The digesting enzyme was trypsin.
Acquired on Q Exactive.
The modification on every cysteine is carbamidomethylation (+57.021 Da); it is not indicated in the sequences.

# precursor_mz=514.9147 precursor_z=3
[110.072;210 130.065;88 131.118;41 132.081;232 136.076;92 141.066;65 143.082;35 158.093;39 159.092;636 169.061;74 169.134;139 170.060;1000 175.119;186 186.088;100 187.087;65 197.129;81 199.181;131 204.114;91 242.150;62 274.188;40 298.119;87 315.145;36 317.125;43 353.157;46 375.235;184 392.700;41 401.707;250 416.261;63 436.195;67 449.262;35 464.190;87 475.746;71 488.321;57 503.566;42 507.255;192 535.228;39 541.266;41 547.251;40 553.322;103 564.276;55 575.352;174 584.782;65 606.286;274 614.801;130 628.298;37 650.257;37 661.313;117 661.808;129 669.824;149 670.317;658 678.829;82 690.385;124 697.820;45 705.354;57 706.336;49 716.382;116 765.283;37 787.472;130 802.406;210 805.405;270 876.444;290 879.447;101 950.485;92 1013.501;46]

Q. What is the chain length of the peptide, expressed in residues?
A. 13 amino acid residues.

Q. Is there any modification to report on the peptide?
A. No, nothing to report.

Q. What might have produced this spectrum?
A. WQTNHADDSITVR
Posterior probability: 0.99
Could also be: n/a

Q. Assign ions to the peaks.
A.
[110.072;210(immonium H) 130.065;88(?) 131.118;41(?) 132.081;232(?) 136.076;92(?) 141.066;65(?) 143.082;35(?) 158.093;39(y1-NH3) 159.092;636(immonium W) 169.061;74(?) 169.134;139(?) 170.060;1000(?) 175.119;186(y1) 186.088;100(?) 187.087;65(?) 197.129;81(?) 199.181;131(?) 204.114;91(?) 242.150;62(?) 274.188;40(y2) 298.119;87(b2-NH3) 315.145;36(b2) 317.125;43(?) 353.157;46(int(TNH)) 375.235;184(y3) 392.700;41(?) 401.707;250(?) 416.261;63(?) 436.195;67(?) 449.262;35(?) 464.190;87(?) 475.746;71(?) 488.321;57(y4) 503.566;42(?) 507.255;192(y9^2) 535.228;39(?) 541.266;41(?) 547.251;40(?) 553.322;103(?) 564.276;55(y10^2) 575.352;174(y5) 584.782;65(?) 606.286;274(y11-NH3^2) 614.801;130(y11^2) 628.298;37(?) 650.257;37(?) 661.313;117(?) 661.808;129(?) 669.824;149(y12-H2O^2) 670.317;658(y12-NH3^2) 678.829;82(y12^2) 690.385;124(y6) 697.820;45(?) 705.354;57(?) 706.336;49(?) 716.382;116(?) 765.283;37(?) 787.472;130(?) 802.406;210(?) 805.405;270(y7) 876.444;290(y8) 879.447;101(?) 950.485;92(?) 1013.501;46(y9)]